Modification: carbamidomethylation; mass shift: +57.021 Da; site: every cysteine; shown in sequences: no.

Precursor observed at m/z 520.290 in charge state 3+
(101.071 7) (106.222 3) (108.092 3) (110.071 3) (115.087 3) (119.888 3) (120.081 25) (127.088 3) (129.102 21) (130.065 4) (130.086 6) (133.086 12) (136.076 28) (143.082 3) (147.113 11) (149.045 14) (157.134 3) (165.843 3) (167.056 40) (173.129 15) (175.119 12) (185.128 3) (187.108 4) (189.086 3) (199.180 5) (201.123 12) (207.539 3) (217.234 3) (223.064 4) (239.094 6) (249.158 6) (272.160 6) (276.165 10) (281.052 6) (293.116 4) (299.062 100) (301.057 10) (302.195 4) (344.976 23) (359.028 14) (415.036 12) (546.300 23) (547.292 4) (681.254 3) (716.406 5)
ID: TVALVSGGASGLGAATAR (good)
PTMs: none; Molecular formula: C65H115N21O23; Calculated mass: 1557.8475 Da; Explained intensity: 15%; Backbone bonds with an ion: 5 of 17; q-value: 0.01; From protein: 3-hydroxyacyl-CoA dehydrogenase (PTTT1_LOCUS52771, A0A8J9SH91); Protein positions: 7-24; Organism: Phaeodactylum tricornutum; Neutral mass: 1557.848 Da; Order taken from the database: T1-V2, L4-S10, G11-L12, G13-A17
Annotated peaks: 173.129 a2, 175.119 y1, 201.123 b2, 272.160 b3, 546.300 y6, 716.406 y8

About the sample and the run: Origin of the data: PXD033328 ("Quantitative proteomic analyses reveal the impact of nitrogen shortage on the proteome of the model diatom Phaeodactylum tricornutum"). Origin (species): Phaeodactylum tricornutum. The study provides a reference proteome of the model diatom Phaeodactylum tricornutum under nitrogen shortage. Cells were grown for 7 days in triplicate flasks in nitrogen-rich (10N10P) or nitrate-free (00N10P) artificial seawater medium, and proteomes were compared by label-free quantitative proteomics. 20 µg protein stacked in NuPAGE gel, in-gel trypsin digestion, tip-based strong cation exchange into 4 fractions, C18 desalting; nanoLC (Reprosil C18, 140 min gradient) on Q Exactive HF, data-dependent MS/MS. Sample details: strain: Pt1 CCMP2561; material: cells; time: 7 days. Digestion of the proteins employed trypsin. Fragmentation: HCD; instrument: Q Exactive HF.